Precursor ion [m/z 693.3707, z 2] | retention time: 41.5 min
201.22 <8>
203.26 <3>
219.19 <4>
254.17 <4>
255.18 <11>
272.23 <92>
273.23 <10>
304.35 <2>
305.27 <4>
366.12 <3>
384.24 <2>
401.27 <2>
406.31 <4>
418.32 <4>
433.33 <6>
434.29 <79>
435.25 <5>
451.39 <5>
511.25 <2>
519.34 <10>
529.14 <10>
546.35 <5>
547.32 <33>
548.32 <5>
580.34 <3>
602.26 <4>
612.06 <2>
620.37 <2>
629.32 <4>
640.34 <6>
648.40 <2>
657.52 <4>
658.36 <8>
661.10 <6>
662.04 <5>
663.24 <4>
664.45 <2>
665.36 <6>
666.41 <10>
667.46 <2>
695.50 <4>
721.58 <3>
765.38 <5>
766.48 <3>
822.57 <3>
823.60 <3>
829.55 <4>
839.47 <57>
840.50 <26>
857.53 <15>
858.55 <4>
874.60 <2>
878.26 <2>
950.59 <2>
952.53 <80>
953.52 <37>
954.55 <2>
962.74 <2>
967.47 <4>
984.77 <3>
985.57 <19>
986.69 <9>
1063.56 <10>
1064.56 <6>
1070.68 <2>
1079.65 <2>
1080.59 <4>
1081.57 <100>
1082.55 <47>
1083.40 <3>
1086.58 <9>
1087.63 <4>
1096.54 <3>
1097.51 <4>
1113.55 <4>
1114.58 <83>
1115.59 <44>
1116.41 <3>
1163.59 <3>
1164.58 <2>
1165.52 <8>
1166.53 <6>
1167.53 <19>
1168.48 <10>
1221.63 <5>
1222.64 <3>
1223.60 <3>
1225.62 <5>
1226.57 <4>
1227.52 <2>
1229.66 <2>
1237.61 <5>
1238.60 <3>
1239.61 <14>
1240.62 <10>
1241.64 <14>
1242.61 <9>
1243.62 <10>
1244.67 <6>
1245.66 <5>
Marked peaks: 254.17 -> y(2)-H2O, 255.18 -> y(2)-NH3, 272.23 -> y(2), 384.24 -> y(3)-NH3, 401.27 -> y(3), 406.31 -> a(1), 434.29 -> b(1), 435.25 -> b(1) iso1, 511.25 -> y(4)-H2O, 519.34 -> a(2), 547.32 -> b(2), 548.32 -> b(2) iso1, 666.41 -> a(3), 829.55 -> a(4), 839.47 -> y(6), 840.50 -> y(6) iso1, 857.53 -> b(4), 858.55 -> b(4) iso1, 952.53 -> y(7), 953.52 -> y(7) iso1, 967.47 -> b(5)-H2O, 985.57 -> b(5), 986.69 -> b(5) iso1, 1086.58 -> a(6), 1096.54 -> b(6)-H2O, 1097.51 -> b(6)-NH3, 1114.58 -> b(6), 1115.59 -> b(6) iso1
Sequences that fit: {"(+304.21)-EIFYQEPR": "95%"}
Modifications: an iTRAQ 8-plex tag on the N-terminus
Calculated monoisotopic mass: 1384.7294 Da
Intensity explained: 57%
Backbone bonds with an ion: 5 of 7
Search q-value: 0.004
Protein match: Proline-rich protein 3 (Prr3, Q6MG07)
Residues: 119-126
Order not fixed by the main ion series: F3-Y4, P7-R8

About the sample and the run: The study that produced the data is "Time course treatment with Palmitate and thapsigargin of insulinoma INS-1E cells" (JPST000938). Organism(s): Rattus rattus. Sample conditions: material: INS-1E insulinoma cells; strain: INS-1E. Digestion was done with trypsin. Mass spectrometer LTQ Orbitrap Velos, fragmentation CID. Fragment masses are of low resolution, good to about 0.5 m/z.